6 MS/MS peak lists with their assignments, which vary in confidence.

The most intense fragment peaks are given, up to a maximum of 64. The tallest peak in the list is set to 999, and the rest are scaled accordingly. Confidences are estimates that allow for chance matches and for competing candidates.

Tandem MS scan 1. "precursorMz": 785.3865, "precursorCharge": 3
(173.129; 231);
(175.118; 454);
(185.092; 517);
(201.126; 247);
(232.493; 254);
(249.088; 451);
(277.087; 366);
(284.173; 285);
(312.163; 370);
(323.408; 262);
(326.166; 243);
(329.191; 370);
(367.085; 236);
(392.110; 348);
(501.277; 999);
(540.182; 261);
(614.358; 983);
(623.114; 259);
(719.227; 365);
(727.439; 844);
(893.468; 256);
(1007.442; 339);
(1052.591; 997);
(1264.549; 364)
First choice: M[Oxidation]EDQFAALHENPDIIIATPGR [good, 90%]
Modified residues: oxidation on M1 | Elemental formula: C102H160N28O34S | Precursor error: +0.2 ppm | Source protein: ATP-dependent RNA helicase DDX54 (DDX54, Q8TDD1) | Location: 206-226 | Stretches of unproven order: M1-E2, Q4-N11, P12-I14, A17-T18, P19-G20
Annotated peaks: y(5) at 501.277; y(10) at 1052.591; y(6) at 614.358; y(7) at 727.439; y(1) at 175.118; a(2) at 249.088; y(3) at 329.191; y(3)-17 at 312.163; b(2) at 277.087; b(3) at 392.110; int PDI at 326.166

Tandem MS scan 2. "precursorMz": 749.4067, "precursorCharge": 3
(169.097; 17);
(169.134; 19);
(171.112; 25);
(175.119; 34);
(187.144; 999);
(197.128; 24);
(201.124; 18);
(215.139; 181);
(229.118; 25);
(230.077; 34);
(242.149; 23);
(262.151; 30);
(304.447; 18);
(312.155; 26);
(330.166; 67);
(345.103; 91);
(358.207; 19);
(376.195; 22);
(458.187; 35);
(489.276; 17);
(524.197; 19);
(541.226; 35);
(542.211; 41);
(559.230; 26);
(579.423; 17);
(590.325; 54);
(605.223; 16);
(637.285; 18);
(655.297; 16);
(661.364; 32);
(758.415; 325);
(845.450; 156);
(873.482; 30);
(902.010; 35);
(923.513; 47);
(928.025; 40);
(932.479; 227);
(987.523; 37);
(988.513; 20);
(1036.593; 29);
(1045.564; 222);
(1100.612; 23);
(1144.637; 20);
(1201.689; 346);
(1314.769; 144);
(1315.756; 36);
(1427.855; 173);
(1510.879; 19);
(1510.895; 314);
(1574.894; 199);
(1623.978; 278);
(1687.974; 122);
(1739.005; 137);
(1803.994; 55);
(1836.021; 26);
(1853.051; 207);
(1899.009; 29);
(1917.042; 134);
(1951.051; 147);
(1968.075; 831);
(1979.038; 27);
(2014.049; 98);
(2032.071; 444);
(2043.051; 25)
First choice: LTGM[Oxidation]ERDLVAIEAKLSDLQK [good, 90%]
Modified residues: oxidation on M4 | Elemental formula: C96H168N26O33S | Precursor error: -0.2 ppm | Source protein: Spectrin beta chain, non-erythrocytic 1 (SPTBN1, Q01082) | Location: 998-1017 | Stretches of unproven order: L1-T2, G3-D7, V9-A10, I11-L15, S16-K20
Annotated peaks: a(2) at 187.144; y(18)-64 at 1968.075; y(18) at 2032.071; b(2) at 215.139; y(13) at 1427.855; y(12) at 1314.769; y(18)-18 at 2014.049; y(5) at 590.325; b(2)-18 at 197.128; y(10) at 1144.637

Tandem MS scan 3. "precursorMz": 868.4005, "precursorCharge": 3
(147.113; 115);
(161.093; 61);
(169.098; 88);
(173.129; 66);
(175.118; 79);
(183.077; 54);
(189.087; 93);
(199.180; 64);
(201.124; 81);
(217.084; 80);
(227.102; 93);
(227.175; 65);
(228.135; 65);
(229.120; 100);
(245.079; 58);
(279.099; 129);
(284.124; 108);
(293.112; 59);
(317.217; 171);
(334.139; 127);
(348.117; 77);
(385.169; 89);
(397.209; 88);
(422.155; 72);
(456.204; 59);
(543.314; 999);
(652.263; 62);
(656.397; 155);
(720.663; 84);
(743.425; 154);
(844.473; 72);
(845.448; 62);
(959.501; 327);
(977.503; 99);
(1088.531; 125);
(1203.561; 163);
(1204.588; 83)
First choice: STYEEFVEGTGSLDEDTSLPEGLK [good, 90%]
Modified residues: none | Elemental formula: C112H171N25O46 | Precursor error: -0.5 ppm | Source protein: Mitochondrial inner membrane m-AAA protease component AFG3L2 (AFG3L2, Q9Y4W6) | Location: 754-777 | Stretches of unproven order: S1-T2, Y3-L13, P20-E21, G22-L23
Annotated peaks: y(5) at 543.314; y(9) at 959.501; y(3) at 317.217; y(11) at 1203.561; y(6) at 656.397; y(7) at 743.425; b(3)-18 at 334.139; y(10) at 1088.531; y(1) at 147.113; int PEG at 284.124; int PE at 227.102; b(2) at 189.087; int LPEG at 397.209; int SL at 201.124; int YEE at 422.155; y(8) at 844.473; int SL-28 at 173.129; a(2) at 161.093; int YE at 293.112

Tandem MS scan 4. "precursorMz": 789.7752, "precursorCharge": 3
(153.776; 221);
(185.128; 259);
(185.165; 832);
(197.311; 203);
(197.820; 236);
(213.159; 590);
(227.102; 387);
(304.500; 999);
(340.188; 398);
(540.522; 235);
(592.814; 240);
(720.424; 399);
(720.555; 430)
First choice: VLKHFC[+71.0371]SITSLFKIGSSSITK [tentative, 60%]
Annotated peaks: a(2) at 185.165; b(2) at 213.159; y(7)^2 at 340.188

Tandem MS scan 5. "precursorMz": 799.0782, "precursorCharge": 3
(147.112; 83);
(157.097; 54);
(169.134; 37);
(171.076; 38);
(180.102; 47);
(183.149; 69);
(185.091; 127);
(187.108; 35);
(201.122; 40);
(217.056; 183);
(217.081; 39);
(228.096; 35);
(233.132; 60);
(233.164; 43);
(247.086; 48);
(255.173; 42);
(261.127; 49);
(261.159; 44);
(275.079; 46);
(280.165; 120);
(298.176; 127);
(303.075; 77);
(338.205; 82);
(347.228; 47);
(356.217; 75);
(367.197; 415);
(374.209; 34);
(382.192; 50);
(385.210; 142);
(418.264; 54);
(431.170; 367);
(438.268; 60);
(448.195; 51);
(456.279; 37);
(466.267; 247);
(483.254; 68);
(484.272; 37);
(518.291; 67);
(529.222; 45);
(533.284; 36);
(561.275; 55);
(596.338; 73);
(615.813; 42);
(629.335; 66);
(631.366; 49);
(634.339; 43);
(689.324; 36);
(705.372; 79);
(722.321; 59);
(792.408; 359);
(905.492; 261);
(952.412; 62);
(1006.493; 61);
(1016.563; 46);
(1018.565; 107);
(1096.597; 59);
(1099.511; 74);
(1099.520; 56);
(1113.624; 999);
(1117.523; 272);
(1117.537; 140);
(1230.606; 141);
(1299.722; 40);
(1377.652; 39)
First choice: IFYHPETTQLM[Oxidation]ILSASEATVK [firm, 99%]
Modified residues: oxidation on M11 | Elemental formula: C108H171N25O34S | Precursor error: -0.6 ppm | Source protein: RNA-binding protein FXR1 (FXR1, P51114) | Location: 159-179 | Stretches of unproven order: I1-F2, Y3-H4, P5-Q9, S16-E17, T19-V20
Annotated peaks: y(8) at 792.408; y(9) at 905.492; b(10) at 1230.606; b(9) at 1117.537; y(10) at 1018.565; y(1) at 147.112; y(7) at 705.372; b(9)-18 at 1099.520; b(4) at 561.275; y(4) at 418.264; int FYH at 448.195; y(3) at 347.228; b(2) at 261.159; y(6) at 634.339; a(2) at 233.164; b(10)^2 at 615.813; y(4)-17^2 at 201.122; b(11) at 1377.652; a(4) at 533.284; b(11)^2 at 689.324; int LM[Oxidation]I at 374.209

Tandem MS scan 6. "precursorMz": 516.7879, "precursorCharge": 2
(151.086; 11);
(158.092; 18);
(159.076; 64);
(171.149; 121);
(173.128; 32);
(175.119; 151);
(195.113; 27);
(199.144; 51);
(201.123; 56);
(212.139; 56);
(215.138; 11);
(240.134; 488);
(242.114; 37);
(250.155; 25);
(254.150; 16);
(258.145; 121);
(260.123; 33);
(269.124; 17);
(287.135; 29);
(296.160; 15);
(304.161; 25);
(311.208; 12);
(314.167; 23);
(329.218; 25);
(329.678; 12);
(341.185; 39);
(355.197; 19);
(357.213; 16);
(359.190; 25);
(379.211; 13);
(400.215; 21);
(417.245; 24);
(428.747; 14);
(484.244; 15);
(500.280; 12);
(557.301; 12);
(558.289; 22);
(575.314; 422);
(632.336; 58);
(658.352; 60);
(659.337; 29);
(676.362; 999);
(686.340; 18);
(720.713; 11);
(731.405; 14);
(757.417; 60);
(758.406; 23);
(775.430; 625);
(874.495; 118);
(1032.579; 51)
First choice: GTVVTGTLER [firm, 99%]
Modified residues: none | Elemental formula: C43H77N13O16 | Precursor error: +0.1 ppm | Source protein: Elongation factor Tu, mitochondrial (TUFM, P49411) | Location: 275-284 | Stretches of unproven order: G1-T2, G6-T7
Annotated peaks: y(6) at 676.362; y(7) at 775.430; b(3)-18 at 240.134; y(5) at 575.314; y(1) at 175.119; b(3) at 258.145; int VV-28 at 171.149; y(8) at 874.495; b(2) at 159.076; y(7)-18 at 757.417; y(6)-18 at 658.352; int TV at 201.123; int VV at 199.144; int TGT-18 at 242.114; int TGT at 260.123; int TV-28 at 173.128; y(6)-17 at 659.337; y(2)-17 at 287.135; a(4) at 329.218; y(2) at 304.161; int VTGT at 359.190; y(3) at 417.245; y(7)-17 at 758.406; y(5)-17 at 558.289; y(3)-17 at 400.215; y(1)-17 at 158.092; b(4) at 357.213; y(8)-18^2 at 428.747; y(7)-18^2 at 379.211; y(5)-18 at 557.301; y(4)-18 at 500.280; y(6)-18^2 at 329.678; int TL at 215.138

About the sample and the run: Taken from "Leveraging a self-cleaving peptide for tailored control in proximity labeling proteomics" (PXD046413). Sample organism: Homo sapiens. The peptides result from digestion with trypsin. MS used: Q Exactive HF. Multiply charged fragments may be listed at their singly charged m/z, since the data were charge-deconvoluted.